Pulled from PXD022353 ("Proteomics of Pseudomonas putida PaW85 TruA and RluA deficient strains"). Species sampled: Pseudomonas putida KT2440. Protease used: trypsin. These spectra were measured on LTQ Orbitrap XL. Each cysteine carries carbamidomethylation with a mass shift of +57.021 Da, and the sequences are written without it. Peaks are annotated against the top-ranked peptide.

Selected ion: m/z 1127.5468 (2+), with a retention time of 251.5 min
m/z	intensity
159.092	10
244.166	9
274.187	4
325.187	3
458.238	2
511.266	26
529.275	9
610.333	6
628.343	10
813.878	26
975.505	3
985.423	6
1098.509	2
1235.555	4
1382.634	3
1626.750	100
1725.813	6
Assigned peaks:
985.42,y9
1098.51,y10
1235.56,y11
1382.63,y12
1626.75,y14
813.88,y14++
1725.81,y15
458.24,b4
529.28,b5
628.34,b6
511.27,b5-H2O
610.33,b6-H2O
159.09,imm. W
Proposed peptide: GIWTAVPFFHLFGSEESSSR, probability 0.90
Molecular formula: C105H148N26O30
Calculated monoisotopic mass: 2253.0855 Da
Error: -2.8 ppm
Cleavages seen: 7 of 19
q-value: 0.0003
Protein match: NADH-quinone oxidoreductase subunit G (nuoG, Q88FH2)
Residues: 804-823
Taxon: Pseudomonas putida
Observed mass: 2253.079 Da